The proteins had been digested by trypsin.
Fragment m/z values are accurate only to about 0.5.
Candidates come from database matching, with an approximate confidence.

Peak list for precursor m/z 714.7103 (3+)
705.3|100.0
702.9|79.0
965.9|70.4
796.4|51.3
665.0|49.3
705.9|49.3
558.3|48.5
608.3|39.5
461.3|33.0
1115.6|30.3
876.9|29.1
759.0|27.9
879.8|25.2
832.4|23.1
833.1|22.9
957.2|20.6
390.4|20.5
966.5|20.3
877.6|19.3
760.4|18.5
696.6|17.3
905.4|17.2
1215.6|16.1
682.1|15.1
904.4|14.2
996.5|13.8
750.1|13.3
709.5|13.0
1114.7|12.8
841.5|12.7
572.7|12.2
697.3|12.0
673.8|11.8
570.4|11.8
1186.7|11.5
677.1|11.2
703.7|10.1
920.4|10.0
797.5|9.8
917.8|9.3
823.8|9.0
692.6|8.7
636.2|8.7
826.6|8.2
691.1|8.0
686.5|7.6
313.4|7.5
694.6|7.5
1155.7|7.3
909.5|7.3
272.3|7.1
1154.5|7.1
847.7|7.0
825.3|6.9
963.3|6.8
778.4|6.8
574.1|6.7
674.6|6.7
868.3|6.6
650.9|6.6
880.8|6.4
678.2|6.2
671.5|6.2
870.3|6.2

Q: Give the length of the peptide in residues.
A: Peptide length = 21 residues.

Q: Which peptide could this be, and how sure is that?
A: LSAIGQTFSLGASISTFASQR
P(correct): 0.99

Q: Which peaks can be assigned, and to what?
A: 272.3 is b3, 390.4 is y3, 461.3 is y4, 570.4 is b6, 574.1 is b12^2, 608.3 is y5, 665.0 is b14-H2O^2, 671.5 is b7, 673.8 is b14^2, 709.5 is y6, 759.0 is b16-H2O^2, 796.4 is y7, 797.5 is y7+i, 841.5 is b17^2, 876.9 is b18^2, 879.8 is y17^2, 905.4 is b9, 909.5 is y8, 920.4 is b19^2, 996.5 is y9

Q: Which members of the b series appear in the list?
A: b3, b6, b7, b9, b12, b14, b17, b18 and b19.